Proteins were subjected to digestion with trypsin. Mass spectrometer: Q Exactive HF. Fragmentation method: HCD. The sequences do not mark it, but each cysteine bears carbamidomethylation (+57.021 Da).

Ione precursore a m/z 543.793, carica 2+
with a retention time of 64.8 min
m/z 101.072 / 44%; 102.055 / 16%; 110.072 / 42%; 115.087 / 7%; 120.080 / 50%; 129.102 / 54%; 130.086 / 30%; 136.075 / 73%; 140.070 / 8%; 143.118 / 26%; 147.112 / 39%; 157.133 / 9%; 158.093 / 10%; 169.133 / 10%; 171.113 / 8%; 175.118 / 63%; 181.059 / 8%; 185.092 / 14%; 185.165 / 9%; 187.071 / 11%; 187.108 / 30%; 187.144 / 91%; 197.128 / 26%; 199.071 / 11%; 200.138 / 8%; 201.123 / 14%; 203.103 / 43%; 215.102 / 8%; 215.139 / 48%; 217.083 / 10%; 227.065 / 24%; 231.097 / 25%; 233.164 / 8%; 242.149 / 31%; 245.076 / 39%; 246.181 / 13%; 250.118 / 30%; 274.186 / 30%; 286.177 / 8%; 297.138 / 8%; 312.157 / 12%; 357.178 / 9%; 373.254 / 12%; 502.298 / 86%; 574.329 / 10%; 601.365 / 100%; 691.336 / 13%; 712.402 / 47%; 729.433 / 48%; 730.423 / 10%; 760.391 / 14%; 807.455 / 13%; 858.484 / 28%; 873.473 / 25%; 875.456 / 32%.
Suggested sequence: EDLQVEVVR (prob. 99%)
Modified residues: none | Formula: C46H79N13O17 | Theoretical neutral mass: 1085.5717 Da | Matched intensity: 33% | Bonds covered: 6 of 8 | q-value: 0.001 | Neutral mass: 1085.571 Da
Labelled peaks: y1 175.118 | y2 274.186 | y3 373.254 | y4 502.298 | y5 601.365 | b2 245.076 | y1-NH3 158.093 | y6-NH3 712.402 | b2-H2O 227.065 | a1 102.055 | a2 217.083 | int. DLQ 357.178 | imm(Q) 101.072